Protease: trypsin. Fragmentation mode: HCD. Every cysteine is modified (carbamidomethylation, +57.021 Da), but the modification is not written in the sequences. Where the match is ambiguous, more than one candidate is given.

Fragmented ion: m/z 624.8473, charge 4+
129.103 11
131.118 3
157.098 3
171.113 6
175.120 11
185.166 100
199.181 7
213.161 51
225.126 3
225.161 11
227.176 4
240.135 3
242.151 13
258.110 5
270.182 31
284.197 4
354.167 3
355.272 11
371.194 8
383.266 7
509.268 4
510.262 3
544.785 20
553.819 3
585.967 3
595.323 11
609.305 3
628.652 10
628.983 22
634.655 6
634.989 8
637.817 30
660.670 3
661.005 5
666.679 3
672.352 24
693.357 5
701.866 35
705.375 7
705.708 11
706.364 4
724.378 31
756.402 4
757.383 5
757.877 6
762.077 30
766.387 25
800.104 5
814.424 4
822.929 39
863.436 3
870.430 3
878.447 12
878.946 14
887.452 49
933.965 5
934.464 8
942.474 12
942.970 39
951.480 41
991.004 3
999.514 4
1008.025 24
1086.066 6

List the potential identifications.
{"VLLGVIQELEKGEAHREGLSYR": "99%"}

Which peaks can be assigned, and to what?
y1 +R = 175.120, y5 = 595.323, y8++ +HRE = 509.268, y9++ +A = 544.785, y10++ +E = 609.305, y11++ +G = 637.817, y12++ +K = 701.866, y13++ +E = 766.387, y14++ +L = 822.929, y15++ +E = 887.452, y16++ +Q = 951.480, y16+++ = 634.655, y17++ +I = 1008.025, y17+++ = 672.352, y18+++ +V = 705.375, y19++ +G = 1086.066, y19+++ = 724.378, y20+++ +L = 762.077, b2 +VL = 213.161, b4 +LG = 383.266, y7-NH3 = 863.436, y8-H2O = 999.514, y12-NH3++ = 693.357, y13-H2O++ = 757.383, y13-NH3++ = 757.877, y14-NH3++ = 814.424, y15-H2O++ = 878.447, y16-H2O++ = 942.474, y16-NH3++ = 942.970, a2 = 185.166, a4 = 355.272, int GV-CO = 129.103, int GV = 157.098, int LG = 171.113, int LL-CO = 199.181, int LL = 227.176, int IQ = 242.151, int QE = 258.110, int LGV = 270.182, int LLG = 284.197, int IQE = 371.194, y16+++ isotope = 634.989, y18+++ isotope = 705.708, y15-H2O++ isotope = 878.946

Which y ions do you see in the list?
y1, y5, y8, y9, y10, y11, y12, y13, y14, y15, y16, y17, y18, y19 and y20.

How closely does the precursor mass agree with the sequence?
Calculation gives m/z 624.8447, hence an error of +4.2 ppm.

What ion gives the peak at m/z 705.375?
The peak at m/z 705.375 is the ion y18+++, which here means the last 18 residues (VIQELEKGEAHREGLSYR), charge 3+.